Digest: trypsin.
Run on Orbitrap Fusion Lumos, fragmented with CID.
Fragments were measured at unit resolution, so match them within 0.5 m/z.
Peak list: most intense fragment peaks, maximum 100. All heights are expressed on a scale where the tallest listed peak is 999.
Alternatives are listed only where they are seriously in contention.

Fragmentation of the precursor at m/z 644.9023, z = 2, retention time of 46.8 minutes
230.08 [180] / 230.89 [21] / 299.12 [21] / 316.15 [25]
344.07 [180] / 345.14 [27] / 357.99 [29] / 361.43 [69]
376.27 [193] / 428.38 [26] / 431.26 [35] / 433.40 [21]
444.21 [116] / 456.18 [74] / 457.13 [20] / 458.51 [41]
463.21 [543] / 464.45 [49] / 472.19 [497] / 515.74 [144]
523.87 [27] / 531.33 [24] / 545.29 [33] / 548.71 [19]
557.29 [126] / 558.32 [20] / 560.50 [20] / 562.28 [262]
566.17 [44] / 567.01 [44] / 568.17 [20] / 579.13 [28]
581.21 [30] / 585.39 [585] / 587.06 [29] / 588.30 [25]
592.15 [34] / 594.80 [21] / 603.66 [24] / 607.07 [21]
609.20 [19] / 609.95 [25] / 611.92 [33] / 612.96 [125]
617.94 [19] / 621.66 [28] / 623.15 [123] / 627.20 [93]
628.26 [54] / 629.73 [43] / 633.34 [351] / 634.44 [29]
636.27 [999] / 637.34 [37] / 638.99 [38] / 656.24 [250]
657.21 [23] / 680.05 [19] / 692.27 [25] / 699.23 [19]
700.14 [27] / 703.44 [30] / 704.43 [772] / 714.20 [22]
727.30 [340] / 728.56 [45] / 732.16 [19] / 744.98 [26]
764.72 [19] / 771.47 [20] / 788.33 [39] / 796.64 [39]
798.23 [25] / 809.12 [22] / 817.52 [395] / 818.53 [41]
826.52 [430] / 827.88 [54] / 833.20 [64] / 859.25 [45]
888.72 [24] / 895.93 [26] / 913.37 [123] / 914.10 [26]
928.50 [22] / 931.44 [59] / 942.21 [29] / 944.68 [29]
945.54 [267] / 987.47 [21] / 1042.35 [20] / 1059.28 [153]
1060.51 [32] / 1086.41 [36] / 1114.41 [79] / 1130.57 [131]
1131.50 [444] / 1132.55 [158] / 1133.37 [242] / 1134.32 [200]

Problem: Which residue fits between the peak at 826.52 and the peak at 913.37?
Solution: Observed difference: 86.85. Matching residue: serine (S). Residue mass: 87.03.

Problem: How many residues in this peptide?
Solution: Length: 8 residues.

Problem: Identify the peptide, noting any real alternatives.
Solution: [TMT6plex]-NQIAAVSK[TMT6plex]
Match probability: 0.99

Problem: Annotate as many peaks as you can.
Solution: 376.27 (y1), 463.21 (y2), 562.28 (y3), 633.34 (y4), 704.43 (y5), 817.52 (y6), 945.54 (y7), 344.07 (b1), 472.19 (b2), 585.39 (b3), 656.24 (b4), 727.30 (b5), 826.52 (b6), 913.37 (b7), 545.29 (y3-NH3), 928.50 (y7-NH3), 316.15 (a1), 444.21 (a2), 557.29 (a3), 634.44 (y4 13C), 657.21 (b4 13C), 818.53 (y6 13C)

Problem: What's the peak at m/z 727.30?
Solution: Identity of m/z 727.30: b5 - the first 5 residues (NQIAA), charge 1+.